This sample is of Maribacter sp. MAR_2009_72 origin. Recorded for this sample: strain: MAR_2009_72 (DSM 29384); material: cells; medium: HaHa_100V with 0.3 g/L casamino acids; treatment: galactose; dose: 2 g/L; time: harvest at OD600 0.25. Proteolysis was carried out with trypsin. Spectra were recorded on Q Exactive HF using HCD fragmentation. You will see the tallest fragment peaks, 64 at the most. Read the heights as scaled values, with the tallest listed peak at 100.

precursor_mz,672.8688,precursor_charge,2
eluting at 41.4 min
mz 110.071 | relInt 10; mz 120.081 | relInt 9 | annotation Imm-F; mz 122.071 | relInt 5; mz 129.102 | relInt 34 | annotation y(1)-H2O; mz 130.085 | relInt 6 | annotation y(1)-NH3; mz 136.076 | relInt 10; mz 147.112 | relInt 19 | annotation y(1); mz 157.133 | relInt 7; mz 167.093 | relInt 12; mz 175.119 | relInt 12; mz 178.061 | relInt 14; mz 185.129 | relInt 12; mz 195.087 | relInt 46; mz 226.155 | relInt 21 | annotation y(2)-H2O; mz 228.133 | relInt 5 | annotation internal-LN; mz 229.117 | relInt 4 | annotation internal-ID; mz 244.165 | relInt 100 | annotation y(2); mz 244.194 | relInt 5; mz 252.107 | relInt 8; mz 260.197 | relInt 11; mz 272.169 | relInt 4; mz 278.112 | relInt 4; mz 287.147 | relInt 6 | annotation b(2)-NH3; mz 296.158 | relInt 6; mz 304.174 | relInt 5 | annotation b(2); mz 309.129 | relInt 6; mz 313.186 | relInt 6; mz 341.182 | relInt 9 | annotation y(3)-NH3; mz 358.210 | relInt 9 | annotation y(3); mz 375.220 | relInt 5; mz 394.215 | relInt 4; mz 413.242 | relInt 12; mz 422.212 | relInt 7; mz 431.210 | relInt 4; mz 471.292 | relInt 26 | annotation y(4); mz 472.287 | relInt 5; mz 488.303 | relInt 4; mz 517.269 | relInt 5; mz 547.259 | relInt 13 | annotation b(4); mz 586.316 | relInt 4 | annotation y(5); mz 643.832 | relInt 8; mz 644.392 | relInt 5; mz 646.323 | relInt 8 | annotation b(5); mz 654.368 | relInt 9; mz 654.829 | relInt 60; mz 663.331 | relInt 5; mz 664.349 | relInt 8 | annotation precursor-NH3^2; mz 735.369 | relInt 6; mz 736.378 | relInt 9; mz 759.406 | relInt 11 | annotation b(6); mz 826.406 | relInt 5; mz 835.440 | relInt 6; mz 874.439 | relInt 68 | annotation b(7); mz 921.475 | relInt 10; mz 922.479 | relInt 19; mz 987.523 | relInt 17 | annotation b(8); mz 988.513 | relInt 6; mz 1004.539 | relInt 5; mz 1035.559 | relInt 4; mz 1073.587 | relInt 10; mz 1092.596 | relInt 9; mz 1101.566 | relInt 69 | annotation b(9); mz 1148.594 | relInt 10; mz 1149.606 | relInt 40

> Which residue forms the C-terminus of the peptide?
Lysine, written K.

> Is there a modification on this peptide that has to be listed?
None to report.

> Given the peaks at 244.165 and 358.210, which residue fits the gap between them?
Measured gap 114.045 versus residue mass 114.043: a match to asparagine (N).

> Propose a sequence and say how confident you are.
FRQDVIDLNPK, 99%

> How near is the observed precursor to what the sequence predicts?
Calculation gives m/z 672.8672, hence an error of +2.5 ppm.